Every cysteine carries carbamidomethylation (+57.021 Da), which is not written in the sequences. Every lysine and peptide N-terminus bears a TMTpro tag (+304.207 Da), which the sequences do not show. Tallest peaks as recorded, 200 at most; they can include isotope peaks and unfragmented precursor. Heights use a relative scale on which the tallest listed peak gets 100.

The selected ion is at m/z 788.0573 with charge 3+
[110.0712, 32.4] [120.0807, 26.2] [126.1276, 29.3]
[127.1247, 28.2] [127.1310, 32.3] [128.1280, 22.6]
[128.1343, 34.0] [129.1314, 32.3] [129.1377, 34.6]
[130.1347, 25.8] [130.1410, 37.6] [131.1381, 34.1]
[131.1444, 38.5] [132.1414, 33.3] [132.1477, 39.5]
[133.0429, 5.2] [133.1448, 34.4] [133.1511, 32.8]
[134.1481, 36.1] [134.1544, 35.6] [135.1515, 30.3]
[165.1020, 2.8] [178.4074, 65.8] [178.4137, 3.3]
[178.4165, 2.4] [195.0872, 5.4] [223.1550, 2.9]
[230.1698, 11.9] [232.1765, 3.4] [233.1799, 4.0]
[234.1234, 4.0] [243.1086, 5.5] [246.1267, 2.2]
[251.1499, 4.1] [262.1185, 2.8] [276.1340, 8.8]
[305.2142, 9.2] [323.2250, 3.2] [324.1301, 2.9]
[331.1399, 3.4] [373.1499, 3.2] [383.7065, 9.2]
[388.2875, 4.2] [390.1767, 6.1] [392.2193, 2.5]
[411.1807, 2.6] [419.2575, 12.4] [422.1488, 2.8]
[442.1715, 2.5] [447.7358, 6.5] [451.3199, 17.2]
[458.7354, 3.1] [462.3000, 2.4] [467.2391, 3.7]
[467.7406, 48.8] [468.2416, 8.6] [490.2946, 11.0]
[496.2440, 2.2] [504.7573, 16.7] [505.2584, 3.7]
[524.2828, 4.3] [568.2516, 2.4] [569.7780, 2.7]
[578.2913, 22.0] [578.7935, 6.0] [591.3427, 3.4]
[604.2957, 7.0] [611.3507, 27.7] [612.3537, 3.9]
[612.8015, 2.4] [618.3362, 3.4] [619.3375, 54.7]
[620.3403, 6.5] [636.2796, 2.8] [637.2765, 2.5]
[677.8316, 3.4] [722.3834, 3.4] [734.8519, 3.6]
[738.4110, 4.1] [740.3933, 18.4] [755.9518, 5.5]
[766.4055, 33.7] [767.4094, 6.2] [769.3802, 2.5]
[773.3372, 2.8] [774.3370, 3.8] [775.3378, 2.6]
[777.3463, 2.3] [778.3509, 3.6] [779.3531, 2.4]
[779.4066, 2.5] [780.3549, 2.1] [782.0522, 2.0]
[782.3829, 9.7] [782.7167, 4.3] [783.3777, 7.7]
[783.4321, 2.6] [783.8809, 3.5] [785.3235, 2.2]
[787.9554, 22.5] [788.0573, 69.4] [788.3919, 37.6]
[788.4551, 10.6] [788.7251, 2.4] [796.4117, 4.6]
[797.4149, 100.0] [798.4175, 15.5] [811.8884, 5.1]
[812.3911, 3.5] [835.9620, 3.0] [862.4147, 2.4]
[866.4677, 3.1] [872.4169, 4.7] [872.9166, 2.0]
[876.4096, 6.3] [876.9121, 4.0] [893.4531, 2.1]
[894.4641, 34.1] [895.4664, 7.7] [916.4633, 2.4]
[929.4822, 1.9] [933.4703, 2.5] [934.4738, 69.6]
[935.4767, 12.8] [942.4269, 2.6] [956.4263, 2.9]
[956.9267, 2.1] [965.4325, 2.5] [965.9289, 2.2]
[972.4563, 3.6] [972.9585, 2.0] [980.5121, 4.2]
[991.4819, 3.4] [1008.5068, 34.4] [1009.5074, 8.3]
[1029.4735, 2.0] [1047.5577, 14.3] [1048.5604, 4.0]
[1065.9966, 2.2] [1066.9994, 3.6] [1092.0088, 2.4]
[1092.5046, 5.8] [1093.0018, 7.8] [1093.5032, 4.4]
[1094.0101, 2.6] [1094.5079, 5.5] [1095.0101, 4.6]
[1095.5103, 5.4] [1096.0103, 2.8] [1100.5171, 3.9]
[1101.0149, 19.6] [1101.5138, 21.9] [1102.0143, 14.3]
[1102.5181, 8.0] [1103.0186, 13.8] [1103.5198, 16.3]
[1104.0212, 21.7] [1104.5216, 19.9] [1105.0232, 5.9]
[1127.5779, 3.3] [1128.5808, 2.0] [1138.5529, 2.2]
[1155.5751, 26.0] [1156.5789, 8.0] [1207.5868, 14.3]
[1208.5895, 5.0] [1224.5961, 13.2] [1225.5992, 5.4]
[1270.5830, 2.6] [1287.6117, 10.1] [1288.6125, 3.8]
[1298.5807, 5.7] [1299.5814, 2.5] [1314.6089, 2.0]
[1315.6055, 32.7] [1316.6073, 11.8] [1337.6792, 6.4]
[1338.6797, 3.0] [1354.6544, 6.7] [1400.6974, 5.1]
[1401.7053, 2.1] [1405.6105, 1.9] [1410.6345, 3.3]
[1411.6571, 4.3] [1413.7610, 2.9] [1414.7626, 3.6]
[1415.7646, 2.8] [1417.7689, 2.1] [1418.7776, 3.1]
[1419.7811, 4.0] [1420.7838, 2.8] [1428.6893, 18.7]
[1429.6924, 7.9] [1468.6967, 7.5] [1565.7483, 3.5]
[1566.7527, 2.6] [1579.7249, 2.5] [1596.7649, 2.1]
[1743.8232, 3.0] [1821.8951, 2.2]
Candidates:
1. NAEFQNFCIHGECK (confidence 0.99)
Modified residues: only the fixed ones
Chemical formula: C90[13C]14H158N24[15N]4O30S2
Monoisotopic mass: 2361.1491 Da
Precursor mass error: +0.4 ppm
Explained intensity: 75%
Bond coverage: 13 of 13
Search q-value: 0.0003
Source protein: Amphiregulin (AREG, P15514)
Position in protein: 147-160
Species: Homo sapiens
Order not fixed by the main ion series: none
Assignments: 797.4149 is y4; 934.4738 is y5; 788.0573 is p+++; 619.3375 is b3; 467.7406 is y5++; 132.1477 is reporter; 131.1444 is reporter; 788.3919 is p+++ isotope; 130.1410 is reporter; 134.1481 is reporter; 134.1544 is reporter; 129.1377 is reporter; 133.1448 is reporter; 1008.5068 is b6; 131.1381 is reporter; 894.4641 is b5; 128.1343 is reporter; 766.4055 is b4; 132.1414 is reporter; 133.1511 is reporter; 1315.6055 is b8; 110.0712 is imm H; 127.1310 is reporter; 129.1314 is reporter; 135.1515 is reporter; 126.1276 is reporter; 127.1247 is reporter; 611.3507 is y2; 120.0807 is imm F; 1155.5751 is b7; 130.1347 is reporter; 128.1280 is reporter; 1428.6893 is b9; 740.3933 is y3; 451.3199 is y1; 798.4175 is y4 isotope; 1047.5577 is y6; 1207.5868 is y7; 935.4767 is y5 isotope; 419.2575 is b1; 1316.6073 is b8 isotope; 490.2946 is b2; 1287.6117 is a8; 782.3829 is p-NH3+++; 305.2142 is whole tag; 276.1340 is int FQ; 468.2416 is y5++ isotope; 1009.5074 is b6 isotope; 1156.5789 is b7 isotope; 1429.6924 is b9 isotope; 895.4664 is b5 isotope; 1468.6967 is y9; 604.2957 is y7++; 1354.6544 is y8; 620.3403 is b3 isotope; 876.4096 is b12++; 767.4094 is b4 isotope; 390.1767 is int FQN; 1298.5807 is b8-NH3; 243.1086 is int QN; 195.0872 is int HG; 133.0429 is imm C(cam); 1400.6974 is a9; 811.8884 is b11++; 1208.5895 is y7 isotope; 872.4169 is y11++; 782.7167 is p-NH3+++ isotope; 1411.6571 is b9-NH3; 524.2828 is y6++; 980.5121 is a6; 251.1499 is int IH; 738.4110 is a4; 876.9121 is b12++ isotope; 234.1234 is int NF-CO; 1048.5604 is y6 isotope; 612.3537 is y2 isotope; 1288.6125 is a8 isotope; 734.8519 is y9++; 972.4563 is y13++; 1565.7483 is b10; 812.3911 is b11++ isotope; 591.3427 is a3; 722.3834 is y3-H2O; 677.8316 is y8++; 991.4819 is b6-NH3; 1127.5779 is a7; 866.4677 is a5; 458.7354 is y5-H2O++; 1743.8232 is y11; 223.1550 is int IH-CO; 324.1301 is int HGE; 956.4263 is b13++; 262.1185 is int NF; 422.1488 is int NFC; 1566.7527 is b10 isotope; 411.1807 is int CIH; 1299.5814 is b8-NH3 isotope; 779.4066 is y4-H2O; 1579.7249 is y10-NH3; 916.4633 is y5-H2O; 462.3000 is a2; 788.7251 is p+++ 2nd isotope; 1138.5529 is b7-NH3; 1596.7649 is y10; 956.9267 is b13++ isotope; 1401.7053 is a9 isotope; 872.9166 is y11++ isotope; 972.9585 is y13++ isotope; 1128.5808 is a7 isotope; 782.0522 is p-H2O+++

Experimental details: Origin (species): Homo sapiens. Sample conditions: strain: HCT116; material: cell lysate; extract: soluble fraction after 48-58 °C heat gradient; multiplexed treatments: water control, O-acetyl-ADP-ribose, ADP-ribose, nicotinamide, NAD, AMP (1 mM each). Proteolytic enzyme: trypsin. Spectra from Orbitrap Fusion Lumos, fragmentation method HCD.